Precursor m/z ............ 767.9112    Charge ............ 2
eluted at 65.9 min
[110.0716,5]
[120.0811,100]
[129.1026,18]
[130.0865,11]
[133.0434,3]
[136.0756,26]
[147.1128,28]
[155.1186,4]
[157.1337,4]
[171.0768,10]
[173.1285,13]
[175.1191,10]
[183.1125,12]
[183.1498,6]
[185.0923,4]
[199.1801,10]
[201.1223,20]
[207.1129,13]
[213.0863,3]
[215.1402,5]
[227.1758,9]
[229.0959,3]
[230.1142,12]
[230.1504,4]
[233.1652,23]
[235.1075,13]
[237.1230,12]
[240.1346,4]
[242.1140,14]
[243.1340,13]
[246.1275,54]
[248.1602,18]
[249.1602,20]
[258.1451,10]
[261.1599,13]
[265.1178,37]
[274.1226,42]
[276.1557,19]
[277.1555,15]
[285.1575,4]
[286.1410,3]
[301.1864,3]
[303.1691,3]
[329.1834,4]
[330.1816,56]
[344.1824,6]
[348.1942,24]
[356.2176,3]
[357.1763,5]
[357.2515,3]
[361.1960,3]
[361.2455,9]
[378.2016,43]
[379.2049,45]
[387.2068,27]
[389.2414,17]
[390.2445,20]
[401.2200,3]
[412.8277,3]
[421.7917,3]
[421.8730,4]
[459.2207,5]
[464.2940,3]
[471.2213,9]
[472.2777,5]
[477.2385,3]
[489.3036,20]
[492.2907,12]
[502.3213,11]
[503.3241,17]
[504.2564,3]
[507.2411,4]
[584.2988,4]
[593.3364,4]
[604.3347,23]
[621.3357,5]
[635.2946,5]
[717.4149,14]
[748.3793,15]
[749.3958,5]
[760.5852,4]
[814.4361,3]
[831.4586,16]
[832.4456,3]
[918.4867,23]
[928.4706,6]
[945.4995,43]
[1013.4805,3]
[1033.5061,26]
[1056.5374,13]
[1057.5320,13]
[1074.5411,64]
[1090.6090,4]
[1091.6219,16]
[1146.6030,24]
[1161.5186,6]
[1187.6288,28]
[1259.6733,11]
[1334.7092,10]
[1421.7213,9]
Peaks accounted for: y1 +K (147.11), y2 +T (248.16), y3 +L (361.25), y4 +Q (489.30), y5 +D (604.33), y6 +L (717.41), y7 +N (831.46), y8 +N (945.50), y9 +E (1074.54), y10 +L (1187.63), y11 +F (1334.71), y12 +S (1421.72), b2 +IS (201.12), b3 +F (348.19), y1-H2O (129.10), y1-NH3 (130.09), y2-H2O (230.15), y4-NH3 (472.28), y7-NH3 (814.44), y8-NH3 (928.47), y9-H2O (1056.54), b2-H2O (183.11), b3-H2O (330.18), a2 (173.13), int LEN (357.18), int LENN (471.22), int SFLE (477.24), imm. F (120.08), y9-H2O iso1 (1057.53)
Likeliest peptide: ISFLENNLDQLTK, near certain, 99%
Mods: none | Calculated mass: 1533.8039 Da | Precursor mass error: +2.6 ppm | Precursor neutral mass: 1533.808 Da | Residues the ladder does not order: none

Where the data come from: organism=Drosophila melanogaster. Experimental condition: material: flight muscle. Proteolysis: trypsin. MS instrument: Q Exactive HF | fragmentation: HCD.